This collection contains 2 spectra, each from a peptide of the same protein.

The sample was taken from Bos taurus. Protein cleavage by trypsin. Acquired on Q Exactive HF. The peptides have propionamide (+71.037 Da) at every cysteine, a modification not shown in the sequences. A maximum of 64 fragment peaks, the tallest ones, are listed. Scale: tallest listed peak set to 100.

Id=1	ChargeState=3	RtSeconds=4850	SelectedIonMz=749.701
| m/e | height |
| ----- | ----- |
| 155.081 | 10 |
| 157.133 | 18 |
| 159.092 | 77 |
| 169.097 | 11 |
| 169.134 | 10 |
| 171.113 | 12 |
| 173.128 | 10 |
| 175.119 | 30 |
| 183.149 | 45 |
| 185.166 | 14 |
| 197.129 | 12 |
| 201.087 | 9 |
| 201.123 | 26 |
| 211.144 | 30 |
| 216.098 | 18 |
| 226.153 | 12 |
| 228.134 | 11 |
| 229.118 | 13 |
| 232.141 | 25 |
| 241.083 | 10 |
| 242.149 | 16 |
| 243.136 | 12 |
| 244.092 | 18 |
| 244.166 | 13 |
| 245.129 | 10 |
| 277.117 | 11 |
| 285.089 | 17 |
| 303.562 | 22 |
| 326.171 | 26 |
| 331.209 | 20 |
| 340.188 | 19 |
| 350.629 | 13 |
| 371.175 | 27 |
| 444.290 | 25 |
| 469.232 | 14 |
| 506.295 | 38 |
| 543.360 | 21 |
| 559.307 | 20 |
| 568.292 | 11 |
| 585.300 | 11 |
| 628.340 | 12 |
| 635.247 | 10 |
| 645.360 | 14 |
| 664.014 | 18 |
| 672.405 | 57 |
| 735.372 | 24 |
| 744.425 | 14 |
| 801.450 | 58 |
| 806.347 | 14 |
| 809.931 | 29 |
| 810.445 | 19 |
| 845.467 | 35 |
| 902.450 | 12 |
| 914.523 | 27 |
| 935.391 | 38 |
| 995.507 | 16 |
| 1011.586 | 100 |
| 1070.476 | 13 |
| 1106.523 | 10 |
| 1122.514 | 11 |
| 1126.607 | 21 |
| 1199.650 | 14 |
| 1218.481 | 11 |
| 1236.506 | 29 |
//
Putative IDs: {"CPVSSFNEWDPLEEVIVGR": "confident, 99%"}
Fragment assignments:
- y9+, 1011.59
- imm(W), 159.09
- y7+, 801.45
- y6+, 672.41
- internal PL-CO, 183.15
- y9++, 506.30
- b8+, 935.39
- y1+, 175.12
- internal PL, 211.14
- b10+, 1236.51
- b3+, 371.18
- y8+, 914.52
- internal EV-CO, 201.12
- internal DPL, 326.17
- y2+, 232.14
- y4+, 444.29
- y10+, 1126.61
- y5+, 543.36
- y3+, 331.21
- internal PLE, 340.19
- internal NE-CO, 216.10
- internal NE, 244.09
- b7+, 806.35
- internal PLEE, 469.23
- internal EV, 229.12
- internal LE, 243.14
- internal PV, 197.13
- b10-H2O+, 1218.48
- internal PV-CO, 169.13

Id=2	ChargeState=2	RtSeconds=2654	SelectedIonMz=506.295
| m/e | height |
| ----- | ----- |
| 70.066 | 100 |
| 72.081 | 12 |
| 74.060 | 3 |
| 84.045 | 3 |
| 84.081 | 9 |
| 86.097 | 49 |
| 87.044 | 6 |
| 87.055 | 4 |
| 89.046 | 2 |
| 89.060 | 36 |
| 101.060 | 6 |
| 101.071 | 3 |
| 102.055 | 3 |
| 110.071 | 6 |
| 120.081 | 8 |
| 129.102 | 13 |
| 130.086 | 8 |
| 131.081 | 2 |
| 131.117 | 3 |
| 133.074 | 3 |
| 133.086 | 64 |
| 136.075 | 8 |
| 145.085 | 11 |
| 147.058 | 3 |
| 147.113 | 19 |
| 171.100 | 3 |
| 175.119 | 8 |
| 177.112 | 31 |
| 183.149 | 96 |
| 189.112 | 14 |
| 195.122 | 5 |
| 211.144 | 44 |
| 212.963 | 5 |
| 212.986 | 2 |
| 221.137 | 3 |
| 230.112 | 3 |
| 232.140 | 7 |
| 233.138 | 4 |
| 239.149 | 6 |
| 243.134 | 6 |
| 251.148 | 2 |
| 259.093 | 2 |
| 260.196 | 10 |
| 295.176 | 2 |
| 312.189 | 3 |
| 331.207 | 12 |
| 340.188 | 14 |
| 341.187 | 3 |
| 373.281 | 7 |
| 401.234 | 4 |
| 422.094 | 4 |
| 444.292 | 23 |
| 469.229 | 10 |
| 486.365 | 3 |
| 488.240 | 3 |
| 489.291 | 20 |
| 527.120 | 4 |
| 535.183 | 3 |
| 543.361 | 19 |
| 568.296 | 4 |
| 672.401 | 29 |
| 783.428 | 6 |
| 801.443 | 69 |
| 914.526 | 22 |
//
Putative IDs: {"PLEEVIVGR": "confident, 99%"}
Fragment assignments:
- imm(P), 70.07
- a2+, 183.15
- y7+, 801.44
- imm(L/I), 86.10
- b2+, 211.14
- y6+, 672.40
- y4+, 444.29
- y8+, 914.53
- y5+, 543.36
- b3+, 340.19
- imm(V), 72.08
- y3+, 331.21
- b4+, 469.23
- y1+, 175.12
- y2+, 232.14
- y7-H2O+, 783.43
- internal LE, 243.13
- b5+, 568.30
- imm(E-H2O), 84.05
- imm(E), 102.06
- a3+, 312.19
- internal EE, 259.09

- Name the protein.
  Glycine amidinotransferase, mitochondrial (GATM, Q2HJ74).

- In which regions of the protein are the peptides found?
  CPVSSFNEWDPLEEVIVGR (64-82), PLEEVIVGR (74-82).

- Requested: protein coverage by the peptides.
  Residues covered: 19; residues in the protein: 423; coverage: 4%.